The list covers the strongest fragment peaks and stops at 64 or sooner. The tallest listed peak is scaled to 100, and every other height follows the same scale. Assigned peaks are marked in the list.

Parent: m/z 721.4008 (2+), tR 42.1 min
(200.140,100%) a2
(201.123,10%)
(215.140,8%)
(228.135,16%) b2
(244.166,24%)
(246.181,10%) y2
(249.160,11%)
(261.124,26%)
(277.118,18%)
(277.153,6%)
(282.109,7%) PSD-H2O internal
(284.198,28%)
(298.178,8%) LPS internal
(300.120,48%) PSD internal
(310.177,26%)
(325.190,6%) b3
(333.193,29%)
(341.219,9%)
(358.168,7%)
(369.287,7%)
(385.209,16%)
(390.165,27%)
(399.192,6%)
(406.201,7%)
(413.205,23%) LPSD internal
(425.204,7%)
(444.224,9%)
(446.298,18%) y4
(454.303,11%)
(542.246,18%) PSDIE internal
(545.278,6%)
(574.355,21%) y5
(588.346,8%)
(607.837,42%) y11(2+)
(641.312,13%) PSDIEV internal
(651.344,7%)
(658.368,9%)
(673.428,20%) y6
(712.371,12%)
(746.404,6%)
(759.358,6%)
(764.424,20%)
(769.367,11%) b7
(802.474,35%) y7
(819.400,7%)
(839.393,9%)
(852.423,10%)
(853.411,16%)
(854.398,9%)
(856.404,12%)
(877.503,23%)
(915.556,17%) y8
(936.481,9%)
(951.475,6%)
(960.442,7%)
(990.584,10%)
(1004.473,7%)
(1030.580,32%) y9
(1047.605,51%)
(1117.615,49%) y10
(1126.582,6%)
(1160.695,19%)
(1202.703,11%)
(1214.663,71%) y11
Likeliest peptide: NLPSDIEVQSIVK [0.99]
PTMs: none
Elemental formula: C63H108N16O22
Monoisotopic mass: 1440.7824 Da
Precursor mass error: +3.2 ppm
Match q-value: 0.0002

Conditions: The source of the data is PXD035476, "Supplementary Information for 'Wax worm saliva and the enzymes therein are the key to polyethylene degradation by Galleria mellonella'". Taxonomy: Galleria mellonella. Protease for the digest: trypsin. Which instrument? Q Exactive HF.